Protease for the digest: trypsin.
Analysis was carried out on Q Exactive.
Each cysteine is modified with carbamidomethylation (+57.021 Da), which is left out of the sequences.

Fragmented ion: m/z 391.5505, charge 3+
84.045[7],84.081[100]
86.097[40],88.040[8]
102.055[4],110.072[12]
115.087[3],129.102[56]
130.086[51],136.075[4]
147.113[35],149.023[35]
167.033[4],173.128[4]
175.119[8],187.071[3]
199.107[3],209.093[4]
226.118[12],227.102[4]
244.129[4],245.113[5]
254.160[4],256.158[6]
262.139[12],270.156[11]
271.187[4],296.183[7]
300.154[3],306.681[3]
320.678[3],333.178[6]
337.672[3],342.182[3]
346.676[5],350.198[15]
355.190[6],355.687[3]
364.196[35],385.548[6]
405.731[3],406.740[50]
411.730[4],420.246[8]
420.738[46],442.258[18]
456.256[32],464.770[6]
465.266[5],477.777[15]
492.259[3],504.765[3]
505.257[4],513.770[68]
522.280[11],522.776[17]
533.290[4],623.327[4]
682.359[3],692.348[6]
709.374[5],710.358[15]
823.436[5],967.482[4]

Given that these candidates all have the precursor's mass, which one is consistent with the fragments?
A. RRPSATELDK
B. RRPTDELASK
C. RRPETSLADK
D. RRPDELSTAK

C, that is, RRPETSLADK.

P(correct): 99%
Identified fragments: {"84.045": "imm(E-H2O)", "84.081": "imm(K-NH3)", "86.097": "imm(L/I)", "88.040": "imm(D)", "102.055": "imm(E)", "129.102": "y1-H2O", "130.086": "y1-NH3", "147.113": "y1", "187.071": "internal AD", "199.107": "internal PE-CO", "209.093": "internal PE-H2O", "227.102": "internal PE", "244.129": "y2-H2O", "245.113": "y2-NH3", "254.160": "internal RP", "262.139": "y2", "270.156": "b4^2+", "296.183": "b2-NH3", "300.154": "internal LAD", "320.678": "b5^2+", "333.178": "y3", "355.190": "b6-H2O^2+", "364.196": "b6^2+", "385.548": "precursor-H2O^3+", "411.730": "b7-H2O^2+", "420.738": "b7^2+", "456.256": "b8^2+", "504.765": "b9-H2O^2+", "505.257": "b9-NH3^2+", "513.770": "b9^2+", "522.280": "b4-NH3", "533.290": "y5", "623.327": "b5-NH3", "709.374": "b6-H2O", "710.358": "b6-NH3", "823.436": "b7-NH3"}